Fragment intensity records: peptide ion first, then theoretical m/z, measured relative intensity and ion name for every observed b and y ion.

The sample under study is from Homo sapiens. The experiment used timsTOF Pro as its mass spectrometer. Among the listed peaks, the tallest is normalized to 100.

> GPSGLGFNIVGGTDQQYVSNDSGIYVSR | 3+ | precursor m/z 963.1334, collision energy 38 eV
- 242.114   80 = b3+
- 262.151   46 = y2+
- 524.283   59 = y4+
- 616.309   8 = b7+
- 680.331   100 = y12++
- 781.420   6 = y7+
- 843.436   24 = b9+
- 896.447   68 = y8+
- 916.427   20 = y16++
- 1010.490   30 = y9+
- 1097.522   43 = y10+
- 1196.591   15 = y11+

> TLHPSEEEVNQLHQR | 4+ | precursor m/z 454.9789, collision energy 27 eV
- 352.198   84 = b3+
- 397.688   100 = b7++
- 440.236   97 = y3+
- 449.251   68 = b4+
- 462.209   9 = b8++
- 553.320   61 = y4+
- 681.379   50 = y5+
- 794.368   43 = b7+
- 795.422   82 = y6+

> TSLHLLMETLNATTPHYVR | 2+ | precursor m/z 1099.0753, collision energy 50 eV
- 439.230   84 = b4+
- 552.314   73 = b5+
- 574.310   10 = y4+
- 665.398   100 = b6+
- 671.362   77 = y5+
- 944.495   55 = y8+
- 1401.712   55 = y12+

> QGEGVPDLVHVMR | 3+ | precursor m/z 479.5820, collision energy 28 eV
- 377.723   100 = y6++
- 405.228   69 = y3+
- 483.763   88 = y8++
- 542.287   69 = y4+
- 641.355   76 = y5+
- 754.439   56 = y6+
- 869.466   33 = y7+
- 966.519   37 = y8+

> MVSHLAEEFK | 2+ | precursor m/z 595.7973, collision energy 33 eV
- 231.116   35 = b2+
- 294.181   26 = y2+
- 423.224   35 = y3+
- 455.207   48 = b4+
- 552.266   44 = y4+
- 568.291   17 = b5+
- 623.304   100 = y5+
- 639.328   21 = b6+
- 736.388   18 = y6+
- 768.371   15 = b7+
- 873.446   35 = y7+
- 897.413   12 = b8+
- 960.479   22 = y8+
- 1044.482   38 = b9+
- 1059.547   28 = y9+

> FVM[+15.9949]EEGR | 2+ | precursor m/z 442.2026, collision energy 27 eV
- 247.144   34 = b2+
- 361.183   55 = y3+
- 394.180   10 = b3+
- 490.226   22 = y4+
- 637.261   100 = y5+
- 736.329   42 = y6+

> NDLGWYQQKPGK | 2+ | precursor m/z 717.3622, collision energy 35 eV
- 301.187   100 = y3+
- 343.161   64 = b3+
- 429.282   44 = y4+
- 685.399   42 = y6+
- 848.462   33 = y7+
- 877.384   39 = b7+
- 1005.442   22 = b8+
- 1034.542   31 = y8+
- 1091.563   47 = y9+
- 1133.537   5 = b9+
- 1230.590   36 = b10+

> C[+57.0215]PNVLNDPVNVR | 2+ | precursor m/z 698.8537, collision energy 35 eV
- 258.091   52 = b2+
- 372.134   70 = b3+
- 471.202   42 = b4+
- 584.286   33 = b5+
- 584.352   27 = y5+
- 699.378   55 = y6+
- 813.356   71 = b7+
- 813.421   73 = y7+
- 926.505   100 = y8+
- 1025.574   34 = y9+
- 1139.617   27 = y10+

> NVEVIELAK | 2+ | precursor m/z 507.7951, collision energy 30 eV
- 331.234   55 = y3+
- 343.161   49 = b3+
- 460.277   100 = y4+
- 573.361   46 = y5+
- 672.429   67 = y6+
- 801.472   81 = y7+
- 900.540   50 = y8+